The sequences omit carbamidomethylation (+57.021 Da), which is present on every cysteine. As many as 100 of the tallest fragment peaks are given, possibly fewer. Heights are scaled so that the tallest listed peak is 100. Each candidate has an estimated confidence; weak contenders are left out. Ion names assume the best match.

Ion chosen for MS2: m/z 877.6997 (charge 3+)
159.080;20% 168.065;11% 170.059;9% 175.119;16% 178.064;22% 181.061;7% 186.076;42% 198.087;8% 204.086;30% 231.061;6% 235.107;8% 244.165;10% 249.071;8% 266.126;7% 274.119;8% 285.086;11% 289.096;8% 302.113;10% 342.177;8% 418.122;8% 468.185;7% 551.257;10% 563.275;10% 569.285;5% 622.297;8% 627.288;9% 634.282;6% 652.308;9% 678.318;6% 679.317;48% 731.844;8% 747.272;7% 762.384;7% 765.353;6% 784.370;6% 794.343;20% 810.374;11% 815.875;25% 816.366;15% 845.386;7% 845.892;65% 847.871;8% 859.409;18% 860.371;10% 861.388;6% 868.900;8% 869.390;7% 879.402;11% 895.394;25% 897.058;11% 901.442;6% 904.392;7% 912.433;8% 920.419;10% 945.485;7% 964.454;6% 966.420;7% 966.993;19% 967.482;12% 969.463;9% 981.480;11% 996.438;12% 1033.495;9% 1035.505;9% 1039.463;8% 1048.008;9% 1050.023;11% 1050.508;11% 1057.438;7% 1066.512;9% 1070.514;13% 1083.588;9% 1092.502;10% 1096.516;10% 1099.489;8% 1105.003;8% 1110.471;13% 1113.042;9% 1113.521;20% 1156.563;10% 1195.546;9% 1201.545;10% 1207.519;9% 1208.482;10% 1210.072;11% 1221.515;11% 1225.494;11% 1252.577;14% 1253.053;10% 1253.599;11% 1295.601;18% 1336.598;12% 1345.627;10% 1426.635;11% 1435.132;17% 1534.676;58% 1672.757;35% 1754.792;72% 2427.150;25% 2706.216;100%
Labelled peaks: 175.119 is y1, 551.257 is b6, 622.297 is y5, 652.308 is b7, 679.317 is y6, 794.343 is y7, 810.374 is b9, 879.402 is b10-H2O, 895.394 is y8, 996.438 is y9, 1057.438 is b11, 1110.471 is y10, 1208.482 is y11-NH3, 1221.515 is y22-NH3 2+
Possible identities:
* N(+0.98)GAGLHTASSCYWDNTTDGSCTVR - high, 95%
Modified residues: deamidation on N1 | Molecular formula: C106H159N33O42S2 | Theoretical neutral mass: 2630.0762 Da | Explained intensity: 15% | Source protein: Dynein light chain Tctex-type 1 (g.13350, A0A1B6G0D2) | Observed mass: 2630.077 Da

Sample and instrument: Experimental condition: organism: Cuerna striata; material: spermatostyles (pooled from several males); extract: SDS-PAGE gel slice, in-gel tryptic digest; fraction: gel slice 4. Digestion of the proteins employed trypsin. The experiment used Orbitrap Fusion Lumos as its mass spectrometer.